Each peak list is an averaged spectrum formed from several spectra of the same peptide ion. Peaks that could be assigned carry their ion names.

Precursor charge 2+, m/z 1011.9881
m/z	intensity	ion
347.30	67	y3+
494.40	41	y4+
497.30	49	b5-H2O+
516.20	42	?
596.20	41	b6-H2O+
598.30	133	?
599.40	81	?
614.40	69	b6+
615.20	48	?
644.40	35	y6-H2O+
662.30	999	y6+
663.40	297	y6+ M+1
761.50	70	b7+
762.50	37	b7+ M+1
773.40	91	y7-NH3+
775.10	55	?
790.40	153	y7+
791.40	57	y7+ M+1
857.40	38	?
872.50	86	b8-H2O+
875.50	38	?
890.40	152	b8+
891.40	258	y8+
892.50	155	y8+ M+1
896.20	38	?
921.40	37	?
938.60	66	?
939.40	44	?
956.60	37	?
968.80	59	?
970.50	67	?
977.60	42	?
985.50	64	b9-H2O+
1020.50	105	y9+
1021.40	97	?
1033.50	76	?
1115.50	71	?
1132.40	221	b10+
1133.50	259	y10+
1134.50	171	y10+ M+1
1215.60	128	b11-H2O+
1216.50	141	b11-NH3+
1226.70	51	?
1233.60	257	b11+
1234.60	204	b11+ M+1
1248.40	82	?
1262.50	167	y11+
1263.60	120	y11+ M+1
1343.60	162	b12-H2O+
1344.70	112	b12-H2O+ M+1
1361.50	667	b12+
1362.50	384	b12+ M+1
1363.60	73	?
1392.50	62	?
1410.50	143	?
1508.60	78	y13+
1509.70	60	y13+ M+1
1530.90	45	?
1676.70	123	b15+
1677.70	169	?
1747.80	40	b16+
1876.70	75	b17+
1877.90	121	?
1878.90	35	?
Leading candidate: DVQTAVFEIETQPAM[Oxidation]AEK, probability 99%
Calculated monoisotopic mass: 2021.9616 Da; Matched intensity: 77%; Bonds covered: 12 of 17; Species: Escherichia coli

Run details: The material is from Escherichia coli. The spectra were recorded with CID fragmentation. Fragment masses are of low resolution, good to about 0.5 m/z.